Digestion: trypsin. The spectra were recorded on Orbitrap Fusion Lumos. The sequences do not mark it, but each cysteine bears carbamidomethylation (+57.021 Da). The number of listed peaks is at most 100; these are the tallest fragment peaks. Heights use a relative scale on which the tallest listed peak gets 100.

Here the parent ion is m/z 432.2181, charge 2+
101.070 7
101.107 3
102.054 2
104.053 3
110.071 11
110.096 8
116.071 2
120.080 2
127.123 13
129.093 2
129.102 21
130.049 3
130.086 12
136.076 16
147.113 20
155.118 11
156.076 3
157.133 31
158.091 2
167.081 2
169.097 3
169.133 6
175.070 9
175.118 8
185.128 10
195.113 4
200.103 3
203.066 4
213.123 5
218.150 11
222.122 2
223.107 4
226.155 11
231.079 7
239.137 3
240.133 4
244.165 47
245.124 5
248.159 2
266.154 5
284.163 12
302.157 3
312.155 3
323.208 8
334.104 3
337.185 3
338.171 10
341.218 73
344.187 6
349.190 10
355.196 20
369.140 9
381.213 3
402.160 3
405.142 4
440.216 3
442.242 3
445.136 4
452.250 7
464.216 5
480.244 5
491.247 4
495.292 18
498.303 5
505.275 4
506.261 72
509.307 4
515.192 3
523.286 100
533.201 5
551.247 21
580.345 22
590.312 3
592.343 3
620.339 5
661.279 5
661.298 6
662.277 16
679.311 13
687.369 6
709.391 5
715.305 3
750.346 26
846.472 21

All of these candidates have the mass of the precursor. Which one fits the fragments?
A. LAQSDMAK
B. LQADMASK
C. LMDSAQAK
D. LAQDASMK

Answer: A
The b and y ion matches total 8 for A, 3 for B, 3 for C and 5 for D.

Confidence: firm, 99%
Interpreted peaks: 147.113 (y(1)), 218.150 (y(2)), 349.190 (y(3)), 464.216 (y(4)), 551.247 (y(5)), 679.311 (y(6)), 750.346 (y(7)), 185.128 (b(2)), 129.102 (y(1)-18), 130.086 (y(1)-17), 661.298 (y(6)-18), 662.277 (y(6)-17), 157.133 (a(2)), 334.104 (int(SDM)), 402.160 (int(AQSD)), 405.142 (int(SDMA)), 101.070 (Imm-Q), 101.107 (Imm-K), 104.053 (Imm-M)